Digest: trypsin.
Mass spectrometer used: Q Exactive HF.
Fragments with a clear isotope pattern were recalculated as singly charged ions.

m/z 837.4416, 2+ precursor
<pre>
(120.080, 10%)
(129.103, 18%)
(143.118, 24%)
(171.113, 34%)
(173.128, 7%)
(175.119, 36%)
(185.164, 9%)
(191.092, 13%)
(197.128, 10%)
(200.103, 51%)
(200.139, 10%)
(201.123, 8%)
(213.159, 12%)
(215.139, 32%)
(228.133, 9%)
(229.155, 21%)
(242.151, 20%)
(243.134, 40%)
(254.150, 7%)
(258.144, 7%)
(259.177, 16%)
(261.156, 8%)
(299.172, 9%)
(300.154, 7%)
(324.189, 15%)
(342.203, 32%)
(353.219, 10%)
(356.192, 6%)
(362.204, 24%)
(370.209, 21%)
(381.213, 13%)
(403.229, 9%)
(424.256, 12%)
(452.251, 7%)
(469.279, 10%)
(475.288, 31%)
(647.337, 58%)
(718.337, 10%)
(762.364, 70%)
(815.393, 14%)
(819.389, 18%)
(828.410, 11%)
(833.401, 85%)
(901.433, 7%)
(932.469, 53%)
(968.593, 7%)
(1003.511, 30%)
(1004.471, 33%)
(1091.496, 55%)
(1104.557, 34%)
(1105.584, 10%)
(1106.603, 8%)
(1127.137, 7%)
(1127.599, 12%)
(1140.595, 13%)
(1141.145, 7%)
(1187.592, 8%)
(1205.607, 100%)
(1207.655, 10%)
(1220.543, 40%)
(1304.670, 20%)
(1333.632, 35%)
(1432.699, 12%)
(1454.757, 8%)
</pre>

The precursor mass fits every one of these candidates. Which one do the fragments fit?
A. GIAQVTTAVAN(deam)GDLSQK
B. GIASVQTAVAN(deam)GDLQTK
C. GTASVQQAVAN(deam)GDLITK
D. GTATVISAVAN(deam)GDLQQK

The answer is A.

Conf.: very high
Ions assigned: y3 362.204; y4 475.288; y6 647.337; y7 762.364; y8 833.401; y9 932.469; y10 1003.511; y11 1104.557; y12 1205.607; y13 1304.670; b2 171.113; b3 242.151; b4 370.209; b5 469.279; y1-H2O 129.103; y2-NH3 258.144; y8-H2O 815.393; y12-H2O 1187.592; b5-NH3 452.251; a2 143.118; internal VT-CO 173.128; internal AQ 200.103; internal QV-CO 200.139; internal VT 201.123; internal QV 228.133; internal AQV 299.172